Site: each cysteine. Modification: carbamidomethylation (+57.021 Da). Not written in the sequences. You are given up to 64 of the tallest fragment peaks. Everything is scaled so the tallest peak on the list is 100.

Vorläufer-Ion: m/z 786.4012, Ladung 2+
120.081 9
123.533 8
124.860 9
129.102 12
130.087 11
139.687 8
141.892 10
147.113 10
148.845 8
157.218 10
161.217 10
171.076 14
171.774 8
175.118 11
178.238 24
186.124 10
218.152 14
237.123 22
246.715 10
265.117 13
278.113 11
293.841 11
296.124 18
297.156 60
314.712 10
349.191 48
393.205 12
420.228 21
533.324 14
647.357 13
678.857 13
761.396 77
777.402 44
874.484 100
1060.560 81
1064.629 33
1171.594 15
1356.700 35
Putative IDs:
1) QSPAQWLNNLAMAK (99%)
Chemical formula: C69H110N20O20S; Calculated monoisotopic mass: 1570.7926 Da; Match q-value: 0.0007; Order taken from the database: Q1-S2, P3-Q5, N9-L10
Peak identities: 147.113 = y1; 218.152 = y2; 349.191 = y3; 420.228 = y4; 647.357 = y6; 761.396 = y7; 874.484 = y8; 1060.560 = y9; 1356.700 = y12; 678.857 = y12++; 129.102 = y1-H2O; 130.087 = y1-NH3; 1171.594 = y10-NH3; 296.124 = b3-NH3; 777.402 = prec-H2O++; 297.156 = internal PAQ

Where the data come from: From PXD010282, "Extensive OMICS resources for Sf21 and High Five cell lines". Species in the dataset: Spodoptera frugiperda and Trichoplusia ni. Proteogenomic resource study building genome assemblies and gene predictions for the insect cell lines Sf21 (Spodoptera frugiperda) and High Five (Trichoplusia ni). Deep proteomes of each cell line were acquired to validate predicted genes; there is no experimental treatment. Sample conditions: strain: High Five; material: cells; extract: tryptic peptides, high pH reversed-phase prefractionated; method: MaxQuant Andromeda peak list, HCD FTMS. The protein sample was treated with trypsin for digestion. Peaks come from MaxQuant's processed lists, in which most multiply charged fragments are given as 1+.